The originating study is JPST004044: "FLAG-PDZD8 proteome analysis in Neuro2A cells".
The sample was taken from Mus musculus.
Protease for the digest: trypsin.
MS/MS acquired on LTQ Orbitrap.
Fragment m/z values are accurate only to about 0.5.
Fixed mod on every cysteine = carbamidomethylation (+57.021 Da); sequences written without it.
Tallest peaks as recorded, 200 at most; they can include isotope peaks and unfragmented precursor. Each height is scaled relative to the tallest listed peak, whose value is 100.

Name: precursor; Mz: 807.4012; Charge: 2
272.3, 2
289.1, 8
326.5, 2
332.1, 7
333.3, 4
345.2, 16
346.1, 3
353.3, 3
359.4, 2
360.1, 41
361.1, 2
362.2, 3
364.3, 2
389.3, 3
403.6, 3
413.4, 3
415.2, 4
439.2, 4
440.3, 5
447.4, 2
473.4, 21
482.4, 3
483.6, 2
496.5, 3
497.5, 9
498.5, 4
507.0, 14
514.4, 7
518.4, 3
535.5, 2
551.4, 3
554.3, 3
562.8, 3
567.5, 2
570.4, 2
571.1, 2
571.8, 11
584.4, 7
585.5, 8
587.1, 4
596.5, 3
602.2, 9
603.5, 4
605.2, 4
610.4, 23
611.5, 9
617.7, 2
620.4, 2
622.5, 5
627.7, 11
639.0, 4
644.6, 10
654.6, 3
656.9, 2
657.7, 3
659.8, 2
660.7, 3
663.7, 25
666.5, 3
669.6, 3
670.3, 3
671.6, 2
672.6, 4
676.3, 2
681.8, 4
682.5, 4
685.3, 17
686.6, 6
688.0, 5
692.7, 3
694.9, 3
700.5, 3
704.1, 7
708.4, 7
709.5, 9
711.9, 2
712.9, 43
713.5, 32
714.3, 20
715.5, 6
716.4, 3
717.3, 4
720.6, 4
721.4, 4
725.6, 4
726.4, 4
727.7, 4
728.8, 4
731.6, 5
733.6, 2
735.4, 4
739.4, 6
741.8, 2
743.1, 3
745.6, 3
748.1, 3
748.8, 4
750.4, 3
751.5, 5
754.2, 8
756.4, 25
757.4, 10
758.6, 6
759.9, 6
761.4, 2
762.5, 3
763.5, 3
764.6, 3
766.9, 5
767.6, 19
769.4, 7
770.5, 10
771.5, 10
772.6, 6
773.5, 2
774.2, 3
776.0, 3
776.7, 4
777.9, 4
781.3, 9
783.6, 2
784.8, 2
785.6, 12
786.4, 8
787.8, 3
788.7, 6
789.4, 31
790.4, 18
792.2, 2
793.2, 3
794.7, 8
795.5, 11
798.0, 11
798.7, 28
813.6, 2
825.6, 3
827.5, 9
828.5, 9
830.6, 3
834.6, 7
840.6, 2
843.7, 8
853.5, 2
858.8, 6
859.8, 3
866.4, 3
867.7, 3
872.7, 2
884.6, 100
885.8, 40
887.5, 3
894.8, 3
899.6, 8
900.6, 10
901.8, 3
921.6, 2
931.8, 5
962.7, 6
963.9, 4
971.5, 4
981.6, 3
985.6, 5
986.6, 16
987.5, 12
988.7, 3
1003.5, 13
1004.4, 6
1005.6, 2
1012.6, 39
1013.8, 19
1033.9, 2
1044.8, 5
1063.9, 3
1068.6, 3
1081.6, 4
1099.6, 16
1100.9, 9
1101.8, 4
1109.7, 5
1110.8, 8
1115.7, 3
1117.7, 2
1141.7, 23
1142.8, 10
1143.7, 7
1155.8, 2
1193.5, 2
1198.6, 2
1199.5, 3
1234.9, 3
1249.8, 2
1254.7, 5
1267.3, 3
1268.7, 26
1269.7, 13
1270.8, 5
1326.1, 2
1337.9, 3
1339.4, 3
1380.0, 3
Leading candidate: (+42.01)-MDALEKGAATSGPAPR (prob. 0.99)
Modified residues: acetylation on the N-terminus
Formula: C67H112N20O24S
Calculated monoisotopic mass: 1612.7879 Da
Organism: Mus musculus
Measured neutral mass: 1612.788 Da
Stretches of unproven order: M1-D2, T10-S11, P13-A14, P15-R16
Assigned peaks: 272.3 is y2, 289.1 is b2, 360.1 is b3, 361.1 is b3 iso1, 440.3 is y4, 473.4 is b4, 497.5 is y5, 507.0 is y11(2+) or b10-H2O(2+), 602.2 is b5, 685.3 is y7, 713.5 is b6-NH3, 756.4 is y8, 757.4 is y8 iso1, 769.4 is b7-H2O, 770.5 is b7-NH3, 798.7 is precursor-H2O(2+), 827.5 is y9, 884.6 is y10, 1012.6 is y11, 1013.8 is y11 iso1, 1099.6 is b11-H2O, 1141.7 is y12, 1142.8 is y12 iso1